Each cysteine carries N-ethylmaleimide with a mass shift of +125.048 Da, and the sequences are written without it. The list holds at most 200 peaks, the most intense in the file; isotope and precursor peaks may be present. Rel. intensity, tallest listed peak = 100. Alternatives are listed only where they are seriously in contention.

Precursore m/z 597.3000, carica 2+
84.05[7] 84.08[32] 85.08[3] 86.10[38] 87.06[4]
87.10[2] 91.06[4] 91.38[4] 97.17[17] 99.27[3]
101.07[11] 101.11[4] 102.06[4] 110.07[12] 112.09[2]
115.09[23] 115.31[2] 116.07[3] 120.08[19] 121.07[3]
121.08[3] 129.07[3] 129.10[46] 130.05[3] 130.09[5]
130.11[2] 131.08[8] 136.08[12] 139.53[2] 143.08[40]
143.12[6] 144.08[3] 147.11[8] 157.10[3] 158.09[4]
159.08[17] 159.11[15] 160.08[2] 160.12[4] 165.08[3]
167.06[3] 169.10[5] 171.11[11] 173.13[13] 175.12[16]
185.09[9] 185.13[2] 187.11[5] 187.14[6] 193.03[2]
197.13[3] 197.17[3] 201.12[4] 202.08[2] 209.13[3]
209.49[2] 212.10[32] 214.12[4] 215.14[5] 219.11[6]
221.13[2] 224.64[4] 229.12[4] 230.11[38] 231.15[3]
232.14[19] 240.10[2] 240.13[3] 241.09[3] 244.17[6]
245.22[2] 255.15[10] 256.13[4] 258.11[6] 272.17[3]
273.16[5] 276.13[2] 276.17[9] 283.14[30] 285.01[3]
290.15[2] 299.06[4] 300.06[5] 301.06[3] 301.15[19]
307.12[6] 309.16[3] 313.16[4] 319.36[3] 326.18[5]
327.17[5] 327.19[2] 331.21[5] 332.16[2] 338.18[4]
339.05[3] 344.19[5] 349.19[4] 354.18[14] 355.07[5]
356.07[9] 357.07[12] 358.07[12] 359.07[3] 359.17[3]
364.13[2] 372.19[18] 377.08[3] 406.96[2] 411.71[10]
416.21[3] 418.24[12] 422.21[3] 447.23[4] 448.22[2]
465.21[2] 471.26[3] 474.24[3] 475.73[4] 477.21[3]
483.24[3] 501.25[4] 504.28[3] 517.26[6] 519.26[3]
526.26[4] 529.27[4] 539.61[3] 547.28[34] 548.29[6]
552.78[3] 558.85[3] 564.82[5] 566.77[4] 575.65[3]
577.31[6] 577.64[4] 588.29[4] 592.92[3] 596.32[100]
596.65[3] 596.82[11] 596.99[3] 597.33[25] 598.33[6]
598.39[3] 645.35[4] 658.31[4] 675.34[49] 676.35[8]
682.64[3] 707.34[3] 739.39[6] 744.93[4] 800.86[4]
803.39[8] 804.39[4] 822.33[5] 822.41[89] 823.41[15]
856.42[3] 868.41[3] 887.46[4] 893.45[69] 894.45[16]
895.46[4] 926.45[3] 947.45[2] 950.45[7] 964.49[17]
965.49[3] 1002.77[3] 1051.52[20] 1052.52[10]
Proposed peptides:
- AASAAFQESVGR	99%
Modifications: none
Mass error: +1.5 ppm
Matched intensity: 56%
Backbone bonds with an ion: 10 of 11
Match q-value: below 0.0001
Protein match: Tubulin-specific chaperone D (Tbcd, Q9VQ78)
Protein positions: 503-514
Taxon: Drosophila melanogaster
Neutral mass: 1192.585 Da
Interpreted peaks: y1 = 175.12, y2 = 232.14, y3 = 331.21, y4 = 418.24, y5 = 547.28, y6 = 675.34, y6^2 = 338.18, y7 = 822.41, y7^2 = 411.71, y8 = 893.45, y8^2 = 447.23, y9 = 964.49, y10 = 1051.52, y10^2 = 526.26, b2 = 143.08, b3 = 230.11, b4 = 301.15, b5 = 372.19, b6 = 519.26, y1-NH3 = 158.09, y5-H2O = 529.27, y6-NH3 = 658.31, y9-NH3 = 947.45, y9-NH3^2 = 474.24, y10-H2O^2 = 517.26, y11-H2O^2 = 552.78, b3-H2O = 212.10, b4-H2O = 283.14, b5-H2O = 354.18, b6-H2O = 501.25, a2 = 115.09, a4 = 273.16, a5 = 344.19, parent-H2O^2 = 588.29, internal-VG-CO = 129.10, internal-AS-CO = 131.08, internal-VG = 157.10, internal-AS = 159.08, internal-SV-CO = 159.11, internal-SV-H2O = 169.10, internal-SV = 187.11, internal-AF = 219.11, internal-QE-H2O = 240.10, internal-QE = 258.11, internal-FQ = 276.13, internal-AAF = 290.15, imm(E-H2O) = 84.05, imm(Q) = 101.07, imm(E) = 102.06, imm(R-NH3) = 112.09, imm(F) = 120.08, imm(F)+i = 121.08, internal-VG-CO+i = 130.11, b2+i = 144.08, internal-AS+i = 160.08, internal-SV-CO+i = 160.12, y5+i = 548.29, y6+i = 676.35, y7+i = 823.41, y8+i = 894.45, y8+2i = 895.46, y9+i = 965.49, y10+i = 1052.52

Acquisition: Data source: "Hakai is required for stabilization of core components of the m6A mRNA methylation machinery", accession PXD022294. Sampled organism(s): Drosophila melanogaster. Sample details: strain: S2R+; material: cells; genotype: control knockdown (lacZ dsRNA). For digestion, trypsin was used. Peptides were fragmented with HCD and the spectra were recorded on Q Exactive Plus.